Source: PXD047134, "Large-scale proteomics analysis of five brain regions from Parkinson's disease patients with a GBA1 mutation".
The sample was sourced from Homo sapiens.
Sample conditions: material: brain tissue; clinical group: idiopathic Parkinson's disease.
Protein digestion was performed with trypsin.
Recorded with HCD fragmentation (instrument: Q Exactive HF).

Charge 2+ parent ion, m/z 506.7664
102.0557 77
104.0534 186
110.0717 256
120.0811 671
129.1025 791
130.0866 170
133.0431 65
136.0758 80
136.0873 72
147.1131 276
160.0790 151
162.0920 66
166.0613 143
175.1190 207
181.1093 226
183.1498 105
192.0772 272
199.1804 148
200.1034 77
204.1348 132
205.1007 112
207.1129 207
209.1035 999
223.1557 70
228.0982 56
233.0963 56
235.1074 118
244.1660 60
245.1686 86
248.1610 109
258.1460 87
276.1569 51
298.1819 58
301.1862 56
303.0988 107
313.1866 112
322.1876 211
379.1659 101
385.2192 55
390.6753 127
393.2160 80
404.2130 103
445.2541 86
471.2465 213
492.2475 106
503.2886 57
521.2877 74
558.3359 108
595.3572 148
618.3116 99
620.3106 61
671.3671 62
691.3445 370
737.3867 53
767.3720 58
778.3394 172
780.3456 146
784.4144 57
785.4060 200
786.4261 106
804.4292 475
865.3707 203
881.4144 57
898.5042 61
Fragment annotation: 102.06 [E immonium], 110.07 [H immonium], 129.10 [y1-H2O], 130.09 [y1-NH3], 147.11 [y1], 181.11 [a2], 209.10 [b2], 258.15 [y2-H2O], 276.16 [y2], 313.19 [internal IAQ], 322.19 [b3], 379.17 [y3], 471.25 [y8^2], 492.25 [y4], 521.29 [b5], 620.31 [y5], 691.34 [y6], 737.39 [b7], 786.43 [y7-H2O], 804.43 [y7]
First choice: AHIAQLCEK
Posterior probability: 99%
Runners-up: none close
PTMs: none | Theoretical neutral mass: 1011.5172 Da | Stretches of unproven order: none